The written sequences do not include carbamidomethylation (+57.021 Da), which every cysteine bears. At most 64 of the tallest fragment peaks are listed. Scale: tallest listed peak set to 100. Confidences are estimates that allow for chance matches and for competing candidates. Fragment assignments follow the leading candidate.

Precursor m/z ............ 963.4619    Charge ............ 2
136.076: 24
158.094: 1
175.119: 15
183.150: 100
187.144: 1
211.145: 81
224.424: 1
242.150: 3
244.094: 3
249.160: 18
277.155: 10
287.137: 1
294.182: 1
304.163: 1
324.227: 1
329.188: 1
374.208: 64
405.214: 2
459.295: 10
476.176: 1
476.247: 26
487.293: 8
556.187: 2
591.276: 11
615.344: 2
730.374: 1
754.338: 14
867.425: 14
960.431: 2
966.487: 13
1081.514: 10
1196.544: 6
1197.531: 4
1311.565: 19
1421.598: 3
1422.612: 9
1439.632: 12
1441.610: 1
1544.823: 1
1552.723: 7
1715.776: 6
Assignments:
ion	m/z
y1+	175.119
y2+	304.163
y4+	476.247
y5+	591.276
y6+	754.338
y7+	867.425
y8+	966.487
y9+	1081.514
y10+	1196.544
y11+	1311.565
y12+	1439.632
y13+	1552.723
y14+	1715.776
b2+	211.145
b3+	374.208
b4+	487.293
b5+	615.344
b6+	730.374
b8+	960.431
y1-NH3+	158.094
y2-NH3+	287.137
y12-NH3+	1422.612
a2+	183.150
a4+	459.295
int(LQ)	242.150
int(QD)	244.094
int(IY-CO)	249.160
int(IY)	277.155
int(YLQ)	405.214
Y immonium	136.076
Peptide matches:
  PIYLQDDDVLYDTAER [99%]
Monoisotopic mass: 1924.9054 Da
Mass error: +2.0 ppm
Explained intensity: 96%
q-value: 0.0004
Species: Sordaria macrospora

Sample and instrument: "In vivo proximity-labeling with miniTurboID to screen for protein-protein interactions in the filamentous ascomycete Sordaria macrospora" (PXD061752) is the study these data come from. The sample under study is from Sordaria macrospora. Experimental condition: material: mycelium, biotin affinity-enriched proteins; medium: Biomalt maize medium. The peptides result from digestion with trypsin. Instrument | Q Exactive HF. Processing: isotope clusters collapsed and converted to charge 1; other peaks left as measured.